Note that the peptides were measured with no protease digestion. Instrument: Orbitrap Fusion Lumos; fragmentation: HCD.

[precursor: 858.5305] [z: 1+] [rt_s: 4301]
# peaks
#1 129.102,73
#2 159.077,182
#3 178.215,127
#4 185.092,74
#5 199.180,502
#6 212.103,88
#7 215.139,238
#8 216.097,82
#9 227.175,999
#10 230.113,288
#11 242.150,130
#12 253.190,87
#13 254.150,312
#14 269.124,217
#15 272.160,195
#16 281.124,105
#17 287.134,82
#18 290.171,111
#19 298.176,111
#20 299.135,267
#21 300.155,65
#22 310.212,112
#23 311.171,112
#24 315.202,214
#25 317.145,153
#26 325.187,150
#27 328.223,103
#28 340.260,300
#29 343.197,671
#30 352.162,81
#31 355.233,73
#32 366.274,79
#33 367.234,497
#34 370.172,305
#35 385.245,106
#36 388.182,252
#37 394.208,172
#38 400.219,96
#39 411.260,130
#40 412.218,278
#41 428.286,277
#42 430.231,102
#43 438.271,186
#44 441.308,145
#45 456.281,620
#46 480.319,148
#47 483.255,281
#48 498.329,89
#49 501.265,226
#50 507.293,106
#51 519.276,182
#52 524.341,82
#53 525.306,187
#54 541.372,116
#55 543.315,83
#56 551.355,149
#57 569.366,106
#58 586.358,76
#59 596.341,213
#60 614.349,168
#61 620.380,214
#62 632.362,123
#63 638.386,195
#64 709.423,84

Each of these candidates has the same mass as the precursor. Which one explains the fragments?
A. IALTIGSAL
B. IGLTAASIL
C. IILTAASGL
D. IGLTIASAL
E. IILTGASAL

Answer: E
The number of matched b and y ions is 2 for A, 3 for B, 5 for C, 4 for D and 8 for E.

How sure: almost certain
Fragment annotation: 290.171 [y3]; 519.276 [y6]; 632.362 [y7]; 227.175 [b2]; 340.260 [b3]; 441.308 [b4]; 498.329 [b5]; 569.366 [b6]; 272.160 [y3-H2O]; 343.197 [y4-H2O]; 400.219 [y5-H2O]; 501.265 [y6-H2O]; 614.349 [y7-H2O]; 480.319 [b5-H2O]; 551.355 [b6-H2O]; 638.386 [b7-H2O]; 709.423 [b8-H2O]; 199.180 [a2]; 541.372 [a6]; 212.103 [int. TGA-H2O]; 216.097 [int. GAS]; 230.113 [int. TGA]; 287.134 [int. GASA]; 310.212 [int. ILT-H2O]; 317.145 [int. TGAS]; 328.223 [int. ILT]; 385.245 [int. ILTG]